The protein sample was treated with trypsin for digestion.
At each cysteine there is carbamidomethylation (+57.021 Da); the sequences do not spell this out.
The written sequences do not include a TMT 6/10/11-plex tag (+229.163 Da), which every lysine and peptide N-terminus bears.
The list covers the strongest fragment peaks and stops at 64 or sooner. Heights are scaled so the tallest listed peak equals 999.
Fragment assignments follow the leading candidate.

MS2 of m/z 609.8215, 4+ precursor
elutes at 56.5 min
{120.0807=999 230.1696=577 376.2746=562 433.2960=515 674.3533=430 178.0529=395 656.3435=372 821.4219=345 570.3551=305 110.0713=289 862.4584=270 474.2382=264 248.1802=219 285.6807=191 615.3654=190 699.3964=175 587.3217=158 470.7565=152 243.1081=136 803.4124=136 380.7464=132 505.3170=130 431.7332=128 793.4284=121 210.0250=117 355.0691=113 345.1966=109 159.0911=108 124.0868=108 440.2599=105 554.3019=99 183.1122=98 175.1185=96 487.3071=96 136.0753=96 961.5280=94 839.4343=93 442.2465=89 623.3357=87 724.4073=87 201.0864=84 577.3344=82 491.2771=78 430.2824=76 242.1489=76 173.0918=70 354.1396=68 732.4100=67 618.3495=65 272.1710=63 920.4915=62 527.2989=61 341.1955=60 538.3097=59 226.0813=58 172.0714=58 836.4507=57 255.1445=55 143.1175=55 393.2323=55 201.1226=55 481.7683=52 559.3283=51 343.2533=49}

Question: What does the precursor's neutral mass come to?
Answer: With 1.00728 as the proton mass, (m/z − 1.00728) × 4 = 2435.257 Da.

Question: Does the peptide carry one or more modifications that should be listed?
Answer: The answer is no.

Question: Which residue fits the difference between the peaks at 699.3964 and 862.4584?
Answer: Gap of 163.0620 observed, consistent with residue mass 163.0633 for tyrosine (Y).

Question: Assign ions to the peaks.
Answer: y1 at 376.2746, y2 at 433.2960, y3 at 570.3551, y3++ at 285.6807, y4 at 699.3964, y5 at 862.4584, y5++ at 431.7332, y6 at 961.5280, b1 at 345.1966, b2 at 474.2382, b3 at 587.3217, b4 at 674.3533, b5 at 821.4219, b6 at 920.4915, y4-H2O++ at 341.1955, b4-H2O at 656.3435, b5-H2O at 803.4124, a3 at 559.3283, a5 at 793.4284, internal-NG at 172.0714, internal-AE-CO at 173.0918, internal-IS-H2O at 183.1122, internal-AE at 201.0864, internal-IS at 201.1226, internal-GAL at 242.1489, internal-NGA at 243.1081, imm H at 110.0713, imm F at 120.0807, imm Y at 136.0753, whole tag at 230.1696

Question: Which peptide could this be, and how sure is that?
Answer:
#1 DEISFVAENGALVYEHGK (prob. 90%)

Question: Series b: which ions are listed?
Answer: b1, b2, b3, b4, b5 and b6.

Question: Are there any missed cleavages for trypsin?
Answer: The peptide contains none.

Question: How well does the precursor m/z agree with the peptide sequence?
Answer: Calc. m/z 609.8257, error -6.9 ppm.